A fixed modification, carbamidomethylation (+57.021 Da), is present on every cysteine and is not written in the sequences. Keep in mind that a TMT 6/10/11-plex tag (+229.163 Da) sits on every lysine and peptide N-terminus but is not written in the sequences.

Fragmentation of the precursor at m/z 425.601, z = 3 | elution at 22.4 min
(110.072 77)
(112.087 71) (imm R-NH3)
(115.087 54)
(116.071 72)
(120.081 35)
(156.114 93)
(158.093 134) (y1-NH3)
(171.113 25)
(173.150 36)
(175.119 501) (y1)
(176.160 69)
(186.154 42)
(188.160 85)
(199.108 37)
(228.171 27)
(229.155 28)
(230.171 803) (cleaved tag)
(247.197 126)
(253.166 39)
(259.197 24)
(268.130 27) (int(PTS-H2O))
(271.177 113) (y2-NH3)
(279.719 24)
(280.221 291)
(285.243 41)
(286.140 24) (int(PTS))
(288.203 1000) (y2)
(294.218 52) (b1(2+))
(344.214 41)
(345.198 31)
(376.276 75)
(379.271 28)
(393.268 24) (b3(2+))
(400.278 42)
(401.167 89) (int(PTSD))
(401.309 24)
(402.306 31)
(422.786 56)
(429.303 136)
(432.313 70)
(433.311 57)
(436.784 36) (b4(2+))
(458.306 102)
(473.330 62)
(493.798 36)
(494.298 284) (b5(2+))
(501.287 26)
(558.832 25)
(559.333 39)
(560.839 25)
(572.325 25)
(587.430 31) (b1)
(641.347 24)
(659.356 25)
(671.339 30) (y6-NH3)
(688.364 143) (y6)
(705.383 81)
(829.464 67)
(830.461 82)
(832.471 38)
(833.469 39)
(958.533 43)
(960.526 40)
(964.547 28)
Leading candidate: KPTSDLR (98%)
Modified residues: only the fixed ones
Chemical formula: C50[13C]8H101N13[15N]2O16
Theoretical neutral mass: 1273.7760 Da
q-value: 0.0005
Protein: Transforming, acidic coiled-coil containing protein 2 (Tacc2, E9Q8T1)
Position in protein: 448-454
Organism: Mus musculus
Precursor neutral mass: 1273.781 Da

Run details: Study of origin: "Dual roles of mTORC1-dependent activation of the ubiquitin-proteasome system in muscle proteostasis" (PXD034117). The sample was taken from Mus musculus. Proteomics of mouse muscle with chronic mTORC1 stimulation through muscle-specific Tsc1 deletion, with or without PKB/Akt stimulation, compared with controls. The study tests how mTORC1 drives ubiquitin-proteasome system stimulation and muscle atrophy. Sample conditions: material: skeletal muscle. For digestion, trypsin was used. Instrument used: Q Exactive HF.